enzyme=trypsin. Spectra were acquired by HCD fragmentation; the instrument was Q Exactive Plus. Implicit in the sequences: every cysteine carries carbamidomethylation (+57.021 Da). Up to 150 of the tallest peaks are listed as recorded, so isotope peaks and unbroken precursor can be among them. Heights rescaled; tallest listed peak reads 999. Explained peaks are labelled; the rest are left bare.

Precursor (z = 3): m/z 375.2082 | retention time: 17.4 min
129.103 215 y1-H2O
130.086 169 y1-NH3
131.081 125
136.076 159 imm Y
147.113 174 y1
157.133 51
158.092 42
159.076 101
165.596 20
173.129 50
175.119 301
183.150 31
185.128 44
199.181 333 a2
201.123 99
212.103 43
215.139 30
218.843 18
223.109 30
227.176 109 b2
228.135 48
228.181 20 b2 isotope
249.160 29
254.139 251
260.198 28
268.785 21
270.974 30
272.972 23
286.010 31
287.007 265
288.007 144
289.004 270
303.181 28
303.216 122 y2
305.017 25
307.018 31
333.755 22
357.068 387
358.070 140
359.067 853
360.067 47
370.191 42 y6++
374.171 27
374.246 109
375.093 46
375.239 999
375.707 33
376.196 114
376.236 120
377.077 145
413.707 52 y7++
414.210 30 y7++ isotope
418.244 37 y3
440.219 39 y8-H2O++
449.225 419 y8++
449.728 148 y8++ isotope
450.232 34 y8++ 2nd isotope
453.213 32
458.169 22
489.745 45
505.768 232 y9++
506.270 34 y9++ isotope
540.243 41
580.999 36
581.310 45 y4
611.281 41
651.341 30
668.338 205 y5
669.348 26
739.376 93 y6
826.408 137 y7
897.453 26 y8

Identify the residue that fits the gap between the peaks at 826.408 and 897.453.
Measured gap 71.045 versus residue mass 71.037: a match to alanine (A).

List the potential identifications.
ILASASYDRK
Confidence: very high, 99%